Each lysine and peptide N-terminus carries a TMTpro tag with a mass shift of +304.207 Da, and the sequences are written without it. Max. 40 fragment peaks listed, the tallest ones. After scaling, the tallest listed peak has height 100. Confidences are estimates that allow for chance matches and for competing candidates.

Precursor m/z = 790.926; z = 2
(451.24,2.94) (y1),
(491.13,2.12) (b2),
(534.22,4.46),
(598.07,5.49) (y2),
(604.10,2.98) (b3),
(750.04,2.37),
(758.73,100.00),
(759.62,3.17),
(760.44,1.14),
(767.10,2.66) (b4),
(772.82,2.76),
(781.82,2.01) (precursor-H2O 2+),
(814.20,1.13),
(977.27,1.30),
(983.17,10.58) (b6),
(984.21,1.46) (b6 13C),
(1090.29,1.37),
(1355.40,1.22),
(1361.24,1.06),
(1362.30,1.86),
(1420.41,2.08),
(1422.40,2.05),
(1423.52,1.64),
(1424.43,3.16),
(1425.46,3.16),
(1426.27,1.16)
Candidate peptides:
#1 GELYTN(+0.98)M(+15.99)K, probability 75%
Neutral mass: 1579.837 Da

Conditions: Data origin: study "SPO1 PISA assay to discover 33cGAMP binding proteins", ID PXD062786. The sample comes from Bacillus phage SPO1. Recorded for this sample: material: phage-infected cell lysate; extract: soluble protein after heat treatment (PISA); multiplexed conditions: buffer control, 3′3′-cGAMP 200 µM, 3′3′-cGG 200 µM; heat gradient 48–58 °C. Cleavage enzyme: trypsin. Acquired on Orbitrap Eclipse with CID. Fragment m/z values are accurate only to about 0.5.